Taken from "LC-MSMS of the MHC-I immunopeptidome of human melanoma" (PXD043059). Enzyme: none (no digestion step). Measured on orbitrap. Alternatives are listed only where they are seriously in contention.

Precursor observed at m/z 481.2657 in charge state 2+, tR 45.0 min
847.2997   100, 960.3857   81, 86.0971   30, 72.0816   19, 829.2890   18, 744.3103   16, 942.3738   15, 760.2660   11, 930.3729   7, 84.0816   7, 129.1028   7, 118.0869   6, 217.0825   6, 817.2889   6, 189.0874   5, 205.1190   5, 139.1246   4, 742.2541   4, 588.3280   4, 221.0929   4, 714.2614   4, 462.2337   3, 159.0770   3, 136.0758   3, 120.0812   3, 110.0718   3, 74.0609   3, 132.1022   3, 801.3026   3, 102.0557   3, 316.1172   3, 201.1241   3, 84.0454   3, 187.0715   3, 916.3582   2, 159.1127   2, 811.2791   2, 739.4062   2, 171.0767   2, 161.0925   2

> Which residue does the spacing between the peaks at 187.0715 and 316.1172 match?
The peaks are 129.0457 apart, matching glutamate (E) with residue mass 129.0426.

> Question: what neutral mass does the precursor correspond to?
960.517 Da, which is the difference m/z − 1.00728 multiplied by 2.

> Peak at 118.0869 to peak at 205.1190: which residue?
Peak-to-peak difference 87.0321; matches serine (S), residue mass 87.0320.

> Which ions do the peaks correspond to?
y1+ +V 118.0869, y2+ +S 205.1190, b2+ +GE 187.0715, b3+ +E 316.1172, b7-H2O+ 739.4062, a2+ 159.0770, imm V 72.0816, imm T 74.0609, imm E-H2O 84.0454, imm K-NH3 84.0816, imm L/I 86.0971, imm E 102.0557

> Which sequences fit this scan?
#1 GEEKIVTSV (0.95)

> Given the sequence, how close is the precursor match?
The calculated value is m/z 481.2637, and the resulting error is +4.2 ppm.

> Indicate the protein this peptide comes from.
Biorientation of chromosomes in cell division protein 1-like 1 (BOD1L1, Q8NFC6), residues 2936 to 2944.